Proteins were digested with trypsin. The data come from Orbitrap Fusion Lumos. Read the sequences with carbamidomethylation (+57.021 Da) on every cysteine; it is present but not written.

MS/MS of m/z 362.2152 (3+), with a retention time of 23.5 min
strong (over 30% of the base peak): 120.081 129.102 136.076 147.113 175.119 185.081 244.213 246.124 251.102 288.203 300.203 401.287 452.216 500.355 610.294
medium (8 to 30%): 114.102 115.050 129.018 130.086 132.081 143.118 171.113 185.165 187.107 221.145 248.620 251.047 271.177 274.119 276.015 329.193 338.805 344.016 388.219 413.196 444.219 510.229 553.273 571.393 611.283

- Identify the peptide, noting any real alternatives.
  KM(ox)HTAVIIR
Confidence: 99%

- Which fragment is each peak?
  175.119 y1 +R; 288.203 y2 +I; 401.287 y3 +I; 500.355 y4 +V; 571.393 y5 +A; 413.196 b3 +KM(ox)H; 271.177 y2-NH3; 248.620 b4-H2O^2

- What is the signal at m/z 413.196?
  That's b3 at m/z 413.196, in other words the first 3 residues (KMH), charge 1+.

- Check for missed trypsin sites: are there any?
  After K1; 1 in total.

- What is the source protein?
  60S ribosomal protein L23, putative (EHI_051710, C4LVB0), residues 75 to 83.